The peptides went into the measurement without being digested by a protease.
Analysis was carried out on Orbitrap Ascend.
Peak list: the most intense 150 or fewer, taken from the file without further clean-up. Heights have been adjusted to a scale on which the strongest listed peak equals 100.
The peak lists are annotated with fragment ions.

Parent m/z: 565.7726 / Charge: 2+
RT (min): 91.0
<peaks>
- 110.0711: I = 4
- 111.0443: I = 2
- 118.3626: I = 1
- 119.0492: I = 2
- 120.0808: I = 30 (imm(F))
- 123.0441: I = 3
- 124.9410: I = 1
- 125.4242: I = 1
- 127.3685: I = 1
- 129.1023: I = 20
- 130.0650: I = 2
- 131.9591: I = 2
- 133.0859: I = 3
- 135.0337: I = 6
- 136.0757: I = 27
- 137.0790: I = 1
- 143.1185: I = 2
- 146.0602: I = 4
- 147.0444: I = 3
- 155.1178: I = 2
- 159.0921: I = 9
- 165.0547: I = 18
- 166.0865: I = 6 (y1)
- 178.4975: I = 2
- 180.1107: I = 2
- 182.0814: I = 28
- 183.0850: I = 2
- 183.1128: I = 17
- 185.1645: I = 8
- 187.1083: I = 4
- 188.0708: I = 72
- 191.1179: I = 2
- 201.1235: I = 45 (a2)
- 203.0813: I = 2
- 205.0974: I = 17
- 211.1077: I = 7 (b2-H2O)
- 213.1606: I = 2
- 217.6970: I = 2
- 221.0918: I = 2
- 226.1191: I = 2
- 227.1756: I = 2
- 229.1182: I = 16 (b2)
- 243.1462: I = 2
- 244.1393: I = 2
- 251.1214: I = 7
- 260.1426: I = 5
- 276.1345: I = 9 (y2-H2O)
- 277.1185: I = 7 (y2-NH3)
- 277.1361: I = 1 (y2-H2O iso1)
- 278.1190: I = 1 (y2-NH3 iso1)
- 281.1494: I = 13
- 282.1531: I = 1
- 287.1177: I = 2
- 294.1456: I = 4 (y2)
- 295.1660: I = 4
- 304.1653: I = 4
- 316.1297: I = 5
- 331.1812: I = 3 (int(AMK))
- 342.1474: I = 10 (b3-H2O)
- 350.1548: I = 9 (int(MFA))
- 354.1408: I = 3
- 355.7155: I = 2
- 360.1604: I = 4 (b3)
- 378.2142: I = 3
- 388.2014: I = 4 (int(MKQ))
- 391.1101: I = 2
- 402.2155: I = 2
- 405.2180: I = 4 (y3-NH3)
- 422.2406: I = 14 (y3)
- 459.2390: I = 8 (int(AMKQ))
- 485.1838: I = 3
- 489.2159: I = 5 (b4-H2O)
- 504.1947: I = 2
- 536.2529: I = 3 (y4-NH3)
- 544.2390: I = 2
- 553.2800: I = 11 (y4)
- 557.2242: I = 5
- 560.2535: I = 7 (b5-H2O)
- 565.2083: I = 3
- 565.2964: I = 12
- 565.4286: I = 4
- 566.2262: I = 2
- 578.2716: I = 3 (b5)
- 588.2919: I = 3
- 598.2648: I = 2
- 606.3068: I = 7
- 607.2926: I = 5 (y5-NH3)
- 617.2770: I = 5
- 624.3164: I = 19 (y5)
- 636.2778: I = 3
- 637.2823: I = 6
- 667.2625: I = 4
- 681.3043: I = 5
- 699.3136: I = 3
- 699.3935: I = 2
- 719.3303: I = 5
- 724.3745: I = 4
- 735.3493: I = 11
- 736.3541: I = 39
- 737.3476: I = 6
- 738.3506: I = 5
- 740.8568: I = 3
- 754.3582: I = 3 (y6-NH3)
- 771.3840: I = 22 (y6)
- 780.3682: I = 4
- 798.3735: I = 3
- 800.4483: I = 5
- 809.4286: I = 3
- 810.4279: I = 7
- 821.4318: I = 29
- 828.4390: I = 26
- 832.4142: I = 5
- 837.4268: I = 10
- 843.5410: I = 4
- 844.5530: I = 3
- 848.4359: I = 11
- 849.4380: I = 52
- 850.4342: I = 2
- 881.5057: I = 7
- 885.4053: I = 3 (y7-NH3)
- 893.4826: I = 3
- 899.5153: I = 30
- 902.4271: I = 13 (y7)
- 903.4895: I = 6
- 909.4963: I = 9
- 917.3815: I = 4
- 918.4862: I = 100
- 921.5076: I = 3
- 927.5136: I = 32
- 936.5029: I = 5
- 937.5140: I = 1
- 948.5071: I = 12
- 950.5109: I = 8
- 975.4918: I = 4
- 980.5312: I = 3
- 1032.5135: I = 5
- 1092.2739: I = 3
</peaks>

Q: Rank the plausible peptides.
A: EVMFAMKQF
Estimated confidence: confident, 99%

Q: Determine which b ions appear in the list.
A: b2, b3 and b5.

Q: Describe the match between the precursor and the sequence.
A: m/z calculated: 565.7723. Resulting error: +0.6 ppm.

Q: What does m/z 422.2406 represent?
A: The ion y3 gives the peak at m/z 422.2406; it corresponds to the last 3 residues (KQF), charge 1+.